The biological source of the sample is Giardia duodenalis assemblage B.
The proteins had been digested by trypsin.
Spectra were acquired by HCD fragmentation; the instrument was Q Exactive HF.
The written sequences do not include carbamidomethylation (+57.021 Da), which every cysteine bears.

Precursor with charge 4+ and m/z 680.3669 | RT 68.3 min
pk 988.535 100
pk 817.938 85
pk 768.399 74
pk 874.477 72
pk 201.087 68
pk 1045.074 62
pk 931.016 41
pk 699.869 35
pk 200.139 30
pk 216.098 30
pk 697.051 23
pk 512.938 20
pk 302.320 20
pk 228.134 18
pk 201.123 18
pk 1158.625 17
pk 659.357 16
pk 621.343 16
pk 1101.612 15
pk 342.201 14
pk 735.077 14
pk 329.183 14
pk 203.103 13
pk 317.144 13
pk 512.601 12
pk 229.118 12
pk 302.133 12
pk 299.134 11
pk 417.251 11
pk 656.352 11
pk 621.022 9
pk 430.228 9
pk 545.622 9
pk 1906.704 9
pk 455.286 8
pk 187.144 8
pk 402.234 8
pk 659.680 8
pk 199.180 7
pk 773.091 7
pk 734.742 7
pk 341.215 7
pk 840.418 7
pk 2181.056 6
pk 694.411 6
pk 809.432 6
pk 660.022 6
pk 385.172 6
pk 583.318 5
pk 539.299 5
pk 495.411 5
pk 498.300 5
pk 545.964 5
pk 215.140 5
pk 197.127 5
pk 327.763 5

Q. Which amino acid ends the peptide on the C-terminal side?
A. Arginine, R.

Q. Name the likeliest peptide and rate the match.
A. AETTNLLDIIVHSLYSDREIFLR (confidence 0.99)

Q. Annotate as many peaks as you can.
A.
mz,ion
988.535,y16^2
817.938,y13^2
768.399,y12^2
874.477,y14^2
201.087,b2
1045.074,y17^2
931.016,y15^2
699.869,y11^2
200.139,internal NL-28
216.098,internal TN
697.051,y17^3
512.938,y12^3+i
228.134,internal NL
201.123,internal SL
1158.625,y19^2
659.357,y16^3
1101.612,y18^2
342.201,internal LLD
735.077,y18^3+i
329.183,internal TNL
203.103,internal TT
317.144,internal TTN
512.601,y12^3
229.118,internal LD
302.133,b3
299.134,internal TTN-18
417.251,y6^2
656.352,y10^2
621.022,y15^3
430.228,internal TTNL
545.622,y13^3
455.286,internal LLDI
734.742,y18^3
341.215,internal NLL
840.418,b8-18
809.432,y13-17^2
385.172,b4-18
583.318,y14^3

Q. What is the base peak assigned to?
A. That peak, m/z 988.535, is y16^2: the last 16 residues (DIIVHSLYSDREIFLR), charge 2+.